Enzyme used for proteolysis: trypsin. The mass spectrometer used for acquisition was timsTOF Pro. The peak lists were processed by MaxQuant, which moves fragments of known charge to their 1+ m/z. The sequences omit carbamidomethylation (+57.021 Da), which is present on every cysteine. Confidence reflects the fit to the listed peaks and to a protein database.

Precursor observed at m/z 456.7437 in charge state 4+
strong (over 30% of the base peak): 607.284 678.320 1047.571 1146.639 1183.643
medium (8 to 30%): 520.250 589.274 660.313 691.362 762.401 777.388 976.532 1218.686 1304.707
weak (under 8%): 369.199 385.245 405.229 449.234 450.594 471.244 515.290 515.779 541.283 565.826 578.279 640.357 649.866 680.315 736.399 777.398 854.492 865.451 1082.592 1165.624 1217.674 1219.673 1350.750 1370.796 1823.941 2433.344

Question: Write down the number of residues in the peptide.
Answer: The peptide has 15 residues.

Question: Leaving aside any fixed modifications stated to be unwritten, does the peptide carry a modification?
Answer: Yes, as follows: hydroxyisobutyrylation on K9.

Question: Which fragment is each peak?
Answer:
- internal-VAK(+86.04), 385.245
- b3, 405.229
- y3, 449.234
- y8-NH3++, 515.779
- b4, 520.250
- y4, 578.279
- b5-H2O, 589.274
- b5, 607.284
- b6-H2O, 660.313
- b6, 678.320
- y5, 691.362
- y6, 762.401
- b7, 777.388
- y7, 976.532
- y8, 1047.571
- y9, 1146.639
- y10, 1217.674
- y11, 1304.707
- p, 1823.941

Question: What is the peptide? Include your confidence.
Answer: RTFDSAVAK(+86.04)ALEHHR [highly likely]

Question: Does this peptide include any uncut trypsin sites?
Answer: Yes, 1: after R1.

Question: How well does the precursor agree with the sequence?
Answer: Taking 456.7432 as the calculated m/z, the error equals +1.0 ppm.

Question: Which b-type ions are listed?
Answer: b3, b4, b5, b6 and b7.

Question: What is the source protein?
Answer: MICOS complex subunit Mic60 (Immt, Q8CAQ8), residues 442 to 456.